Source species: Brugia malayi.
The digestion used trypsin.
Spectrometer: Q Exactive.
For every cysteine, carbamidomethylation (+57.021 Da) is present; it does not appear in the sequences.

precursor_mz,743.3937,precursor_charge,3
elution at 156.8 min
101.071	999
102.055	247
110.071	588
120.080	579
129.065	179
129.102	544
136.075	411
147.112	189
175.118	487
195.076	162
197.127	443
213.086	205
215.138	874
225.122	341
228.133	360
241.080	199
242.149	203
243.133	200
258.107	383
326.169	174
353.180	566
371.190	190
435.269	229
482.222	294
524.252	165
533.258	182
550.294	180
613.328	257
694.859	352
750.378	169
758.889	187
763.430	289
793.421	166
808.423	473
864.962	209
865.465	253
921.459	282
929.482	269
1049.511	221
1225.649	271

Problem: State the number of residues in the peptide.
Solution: The peptide has 18 residues.

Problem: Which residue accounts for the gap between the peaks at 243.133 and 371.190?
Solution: The gap is 128.057, which matches glutamine (Q), residue mass 128.059.

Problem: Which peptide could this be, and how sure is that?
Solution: ELQELVQYPVEHPDKYLK
Match probability: 99%

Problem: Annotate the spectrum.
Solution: Q immonium (101.071); a1 (102.055); H immonium (110.071); y1-H2O (129.102); Y immonium (136.075); y1 (147.112); int(PV) (197.127); int(PD) (213.086); a2 (215.138); b2-H2O (225.122); int(VQ) (228.133); int(LQ) (242.149); b2 (243.133); int(QE) (258.107); int(PVE) (326.169); b3-H2O (353.180); b3 (371.190); b4-H2O (482.222); y10 2+ (613.328); y11 2+ (694.859); y12-NH3 2+ (750.378); y12 2+ (758.889); y6 (763.430); y13 2+ (808.423); y14 2+ (864.962); y14 2+ M+1 (865.465); y15 2+ (929.482); y10 (1225.649)

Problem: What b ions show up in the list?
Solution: b2 and b3.

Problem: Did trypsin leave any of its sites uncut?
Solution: Cleavage was missed after K15, for a total of 1.